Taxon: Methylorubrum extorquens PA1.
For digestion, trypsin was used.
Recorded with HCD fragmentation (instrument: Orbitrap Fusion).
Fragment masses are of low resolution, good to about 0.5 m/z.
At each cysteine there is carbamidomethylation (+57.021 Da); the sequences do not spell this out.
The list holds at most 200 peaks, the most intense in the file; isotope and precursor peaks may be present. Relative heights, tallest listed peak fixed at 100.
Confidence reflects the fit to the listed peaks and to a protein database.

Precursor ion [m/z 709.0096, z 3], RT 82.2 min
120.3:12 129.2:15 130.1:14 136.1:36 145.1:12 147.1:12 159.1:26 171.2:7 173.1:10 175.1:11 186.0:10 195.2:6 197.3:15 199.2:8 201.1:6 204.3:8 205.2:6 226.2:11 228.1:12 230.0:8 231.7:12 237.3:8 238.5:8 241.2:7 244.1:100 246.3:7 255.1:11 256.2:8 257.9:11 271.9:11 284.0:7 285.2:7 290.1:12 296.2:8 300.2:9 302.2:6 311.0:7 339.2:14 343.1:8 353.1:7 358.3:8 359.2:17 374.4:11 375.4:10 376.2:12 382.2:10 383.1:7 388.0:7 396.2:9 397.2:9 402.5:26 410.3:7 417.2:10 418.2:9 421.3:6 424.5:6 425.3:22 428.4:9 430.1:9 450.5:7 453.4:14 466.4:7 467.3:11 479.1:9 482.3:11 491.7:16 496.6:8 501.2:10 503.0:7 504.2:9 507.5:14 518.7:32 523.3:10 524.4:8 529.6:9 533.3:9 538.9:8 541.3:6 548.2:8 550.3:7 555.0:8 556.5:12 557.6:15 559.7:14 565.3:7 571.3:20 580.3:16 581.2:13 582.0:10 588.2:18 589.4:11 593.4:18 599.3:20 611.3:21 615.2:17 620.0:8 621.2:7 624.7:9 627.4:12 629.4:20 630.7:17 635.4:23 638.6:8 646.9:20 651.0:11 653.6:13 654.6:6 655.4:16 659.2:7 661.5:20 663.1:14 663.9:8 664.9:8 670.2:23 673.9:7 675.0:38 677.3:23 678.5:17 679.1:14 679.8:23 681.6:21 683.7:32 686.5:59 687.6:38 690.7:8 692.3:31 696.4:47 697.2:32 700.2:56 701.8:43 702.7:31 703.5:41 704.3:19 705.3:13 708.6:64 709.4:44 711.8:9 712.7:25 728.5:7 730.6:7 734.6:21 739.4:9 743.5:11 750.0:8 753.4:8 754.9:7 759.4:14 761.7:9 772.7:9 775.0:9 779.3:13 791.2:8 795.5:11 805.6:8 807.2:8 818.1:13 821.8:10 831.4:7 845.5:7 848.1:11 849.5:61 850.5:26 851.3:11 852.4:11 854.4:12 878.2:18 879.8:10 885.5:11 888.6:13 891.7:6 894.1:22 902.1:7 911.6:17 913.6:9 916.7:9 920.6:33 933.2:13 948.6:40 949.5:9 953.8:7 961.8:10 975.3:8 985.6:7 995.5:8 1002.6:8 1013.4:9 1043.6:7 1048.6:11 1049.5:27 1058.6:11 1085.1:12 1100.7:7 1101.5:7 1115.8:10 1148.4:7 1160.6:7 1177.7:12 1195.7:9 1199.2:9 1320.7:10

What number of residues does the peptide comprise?
17 residues.

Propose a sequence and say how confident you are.
DRPLFGYVQEWNNFDPK (almost certain)

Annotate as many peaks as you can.
Imm-F (120.3), Imm-Y (136.1), y1 (147.1), Imm-W (159.1), y2 (244.1), y3 (359.2), b4 (482.3), b9^2 (538.9), b5 (629.4), b6 (686.5), b11^2 (696.4), y6 (734.6), b12^2 (753.4), b7 (849.5), b7 iso1 (850.5), y7 (920.6), b8 (948.6), b8 iso1 (949.5), y8 (1049.5), y9 (1177.7)

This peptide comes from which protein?
Nucleoside deaminase (KEC54_13805, A0AAX3WQL6), residues 77 to 93.

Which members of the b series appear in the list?
b4, b5, b6, b7, b8, b9, b11 and b12.

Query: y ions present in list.
y1, y2, y3, y6, y7, y8 and y9.

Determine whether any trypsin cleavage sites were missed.
No missed cleavages.